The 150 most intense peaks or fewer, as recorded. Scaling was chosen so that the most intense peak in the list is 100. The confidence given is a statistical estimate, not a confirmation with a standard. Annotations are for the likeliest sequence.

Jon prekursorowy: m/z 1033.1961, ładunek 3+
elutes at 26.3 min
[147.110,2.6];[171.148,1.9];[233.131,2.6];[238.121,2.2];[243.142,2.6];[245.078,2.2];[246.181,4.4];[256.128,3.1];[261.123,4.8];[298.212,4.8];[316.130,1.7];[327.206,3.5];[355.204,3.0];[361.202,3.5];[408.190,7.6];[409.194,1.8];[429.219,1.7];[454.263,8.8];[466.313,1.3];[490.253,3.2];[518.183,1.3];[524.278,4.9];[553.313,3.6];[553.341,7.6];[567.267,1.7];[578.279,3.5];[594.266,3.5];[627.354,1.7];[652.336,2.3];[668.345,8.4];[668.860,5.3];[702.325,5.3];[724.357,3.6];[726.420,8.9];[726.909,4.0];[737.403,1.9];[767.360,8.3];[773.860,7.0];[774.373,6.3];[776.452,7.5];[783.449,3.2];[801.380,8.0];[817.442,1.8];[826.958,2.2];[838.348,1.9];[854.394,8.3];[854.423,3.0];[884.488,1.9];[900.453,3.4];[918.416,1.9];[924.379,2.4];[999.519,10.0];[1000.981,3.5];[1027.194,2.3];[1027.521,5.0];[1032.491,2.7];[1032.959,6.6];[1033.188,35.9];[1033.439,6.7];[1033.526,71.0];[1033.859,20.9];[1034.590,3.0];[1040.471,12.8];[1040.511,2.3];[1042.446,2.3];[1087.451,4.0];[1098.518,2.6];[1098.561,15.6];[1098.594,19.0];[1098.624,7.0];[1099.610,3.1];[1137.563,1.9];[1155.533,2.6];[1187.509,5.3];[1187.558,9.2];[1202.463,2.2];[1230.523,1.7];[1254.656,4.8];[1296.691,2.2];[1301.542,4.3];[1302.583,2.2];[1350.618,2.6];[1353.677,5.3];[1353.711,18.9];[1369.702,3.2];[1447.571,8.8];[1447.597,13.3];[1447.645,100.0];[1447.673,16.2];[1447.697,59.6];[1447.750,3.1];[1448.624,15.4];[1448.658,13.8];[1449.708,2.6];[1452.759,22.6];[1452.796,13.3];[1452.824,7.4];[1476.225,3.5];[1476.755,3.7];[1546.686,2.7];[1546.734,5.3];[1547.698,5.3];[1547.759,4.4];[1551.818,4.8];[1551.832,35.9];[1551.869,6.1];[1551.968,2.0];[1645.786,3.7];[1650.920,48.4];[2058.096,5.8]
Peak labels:
y1 147.110
y2 246.181
y3 361.202
y4 524.278
y5 652.336
y6 767.360
y7 854.394
y8 1040.471
y9 1187.558
y9^2 594.266
y10 1350.618
y11 1447.645
y12 1546.734
y12^2 773.860
y13 1645.786
b3 298.212
b7 726.420
b8 783.449
b9 884.488
b10 999.519
b11 1098.594
b13 1296.691
b14 1353.711
b15 1452.759
b16 1551.832
b17 1650.920
b20 2058.096
y19-18^2 1098.518
b11-64 1034.590
a2 171.148
prec-18^3 1027.194
prec-17^3 1027.521
prec^3 1033.188
int PY-28 233.131
int PTG-18 238.121
int PTG 256.128
int PY 261.123
int PAM(ox) 316.130
int PYF 408.190
int PAM(ox)L 429.219
int PTGVV 454.263
int PYF iso1 409.194
prec^3 iso1 1033.526
prec^3 iso2 1033.859
Best match: VVVPAM(ox)LGTDVPTGVVVPYFWSDQYDVK, probability 90%
Modifications: oxidation on M6
Calculated mass: 3096.5518 Da
Precursor error: +4.7 ppm
Matched intensity: 59%

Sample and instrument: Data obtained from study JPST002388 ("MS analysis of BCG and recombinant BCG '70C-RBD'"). Sample conditions: organism: Mycobacterium bovis BCG; medium: Sauton medium; extract: SDS-PAGE gel band, in-gel trypsin digest. The sample was digested using trypsin. Tandem mass spectra were obtained on TripleTOF 5600.